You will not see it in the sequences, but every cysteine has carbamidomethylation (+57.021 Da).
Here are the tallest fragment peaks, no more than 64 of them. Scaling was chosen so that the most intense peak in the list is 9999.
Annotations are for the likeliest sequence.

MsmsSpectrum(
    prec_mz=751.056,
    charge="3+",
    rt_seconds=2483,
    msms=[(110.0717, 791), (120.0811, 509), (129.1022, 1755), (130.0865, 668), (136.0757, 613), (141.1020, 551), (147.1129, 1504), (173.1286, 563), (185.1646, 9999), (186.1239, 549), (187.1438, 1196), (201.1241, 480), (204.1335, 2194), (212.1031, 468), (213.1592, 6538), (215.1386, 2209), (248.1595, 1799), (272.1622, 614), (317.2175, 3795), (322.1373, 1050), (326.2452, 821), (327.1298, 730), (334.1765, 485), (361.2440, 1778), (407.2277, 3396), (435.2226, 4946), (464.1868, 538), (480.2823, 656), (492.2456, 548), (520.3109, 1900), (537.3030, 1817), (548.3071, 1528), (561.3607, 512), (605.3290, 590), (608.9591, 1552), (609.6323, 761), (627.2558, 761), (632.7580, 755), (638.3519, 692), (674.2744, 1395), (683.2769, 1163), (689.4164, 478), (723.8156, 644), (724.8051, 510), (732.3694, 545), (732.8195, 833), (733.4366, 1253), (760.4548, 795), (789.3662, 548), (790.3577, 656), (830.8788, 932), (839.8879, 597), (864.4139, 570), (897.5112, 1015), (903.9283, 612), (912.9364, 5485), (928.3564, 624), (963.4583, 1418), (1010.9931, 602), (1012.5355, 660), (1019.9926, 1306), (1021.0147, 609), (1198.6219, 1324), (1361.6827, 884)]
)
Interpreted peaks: immonium H = 110.07; y1-18 = 129.10; y1-17 = 130.09; immonium Y = 136.08; y1 = 147.11; internal TV-28 = 173.13; a2 = 185.16; internal LT-28 = 187.14; internal TV = 201.12; internal PN = 212.10; b2 = 213.16; internal LT = 215.14; y2 = 248.16; b3 = 326.25; internal PND = 327.13; y3 = 361.24; internal PNDH = 464.19; y5 = 561.36; y6 = 689.42; y7 = 760.45; y14^2+ = 864.41; y8 = 897.51; y15-18^2+ = 903.93; y15^2+ = 912.94; y16^2+ = 963.46; y17-18^2+ = 1010.99; y9 = 1012.54; y17^2+ = 1019.99; y10 = 1198.62; y11 = 1361.68
First choice: LVLTPNDHYWDHAQTVLTK
Confidence: almost certain, 99%
PTMs: none
Formula: C103H155N27O30
Calculated monoisotopic mass: 2250.1433 Da
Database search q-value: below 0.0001
Neutral mass: 2250.146 Da
Residues the ladder does not order: L1-V2, N6-H8, T15-V16

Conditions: Enzymatic digestion was performed using trypsin. Fragment spectra were generated by HCD and measured on Q Exactive.